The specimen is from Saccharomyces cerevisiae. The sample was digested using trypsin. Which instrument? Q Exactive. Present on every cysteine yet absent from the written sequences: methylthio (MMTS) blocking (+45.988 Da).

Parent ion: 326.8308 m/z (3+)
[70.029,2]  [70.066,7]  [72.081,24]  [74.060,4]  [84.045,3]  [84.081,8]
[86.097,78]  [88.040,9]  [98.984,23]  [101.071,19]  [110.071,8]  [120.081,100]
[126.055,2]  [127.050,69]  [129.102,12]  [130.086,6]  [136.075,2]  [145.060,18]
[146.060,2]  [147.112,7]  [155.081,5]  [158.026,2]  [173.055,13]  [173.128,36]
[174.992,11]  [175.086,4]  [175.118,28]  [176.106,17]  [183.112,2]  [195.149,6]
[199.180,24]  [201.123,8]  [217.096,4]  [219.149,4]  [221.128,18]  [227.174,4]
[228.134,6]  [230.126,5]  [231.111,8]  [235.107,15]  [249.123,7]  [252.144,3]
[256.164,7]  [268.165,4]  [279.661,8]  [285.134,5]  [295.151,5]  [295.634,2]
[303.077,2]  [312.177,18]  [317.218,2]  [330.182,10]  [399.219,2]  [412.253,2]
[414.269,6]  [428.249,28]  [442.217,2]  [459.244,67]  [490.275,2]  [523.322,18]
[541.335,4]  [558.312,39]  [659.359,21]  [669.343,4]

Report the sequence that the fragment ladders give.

Precursor m/z = 326.8308, charge = 3+, neutral mass = 977.471 Da.

y-ion ladder, read starting at the C-terminus, from H2O plus a proton (19.018):
y1 175.118: +156.100 = R
y2 312.177: +137.059 = H
y3 459.244: +147.067 = F
y4 558.312: +99.068 = V
y5 659.359: +101.047 = T
Intact peptide (MH+) less the final y ion: 319.12 = an unassigned stretch

Combined: <319.12>TVFHR. These steps give only the mass of each gap.

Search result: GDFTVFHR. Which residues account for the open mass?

Gap 319.12 -> GDF (319.117)
Its calculated mass is 977.472 Da, and the precursor gives 977.471.

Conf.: 99%
Peak identities: 120.081 [F immonium] | 459.244 [y3] | 558.312 [y4] | 173.128 [int. TV-CO] | 175.118 [y1] | 72.081 [V immonium] | 659.359 [y5] | 221.128 [int. FT-CO] | 145.060 [a2] | 312.177 [y2] | 173.055 [b2] | 330.182 [y5^2] | 88.040 [D immonium] | 279.661 [y4^2] | 201.123 [int. TV] | 231.111 [int. FT-H2O] | 110.071 [H immonium] | 249.123 [int. FT] | 230.126 [y3^2] | 285.134 [int. FH] | 295.151 [y2-NH3] | 74.060 [T immonium] | 442.217 [y3-NH3] | 183.112 [int. TV-H2O]